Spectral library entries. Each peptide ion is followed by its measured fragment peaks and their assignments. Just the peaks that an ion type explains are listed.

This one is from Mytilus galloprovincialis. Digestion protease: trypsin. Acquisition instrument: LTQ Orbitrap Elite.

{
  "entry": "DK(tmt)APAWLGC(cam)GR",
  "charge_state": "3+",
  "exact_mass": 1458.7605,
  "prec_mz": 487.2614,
  "ions": [[141.102,23,"AP-CO internal"],[159.092,100,"immonium W"],[169.097,19,"AP internal"],[175.119,12,"y1"],[215.114,11,"y2-NH3"],[218.059,11,"GC(cam) internal"],[230.170,52,"tag ion"],[232.140,12,"y2"],[258.124,8,"AW internal"],[392.172,10,"y3"],[401.307,9,"K(tmt)A-CO internal"],[429.301,8,"K(tmt)A internal"],[432.166,14,"y4-NH3"],[449.192,76,"y4"],[473.292,84,"b2"],[516.334,23,"a3"],[544.329,59,"b3"],[562.276,56,"y5"],[684.424,14,"a5"],[712.416,27,"b5"],[748.357,42,"y6"],[819.395,51,"y7"],[916.447,11,"y8"]]
}
Confidence: high, 99%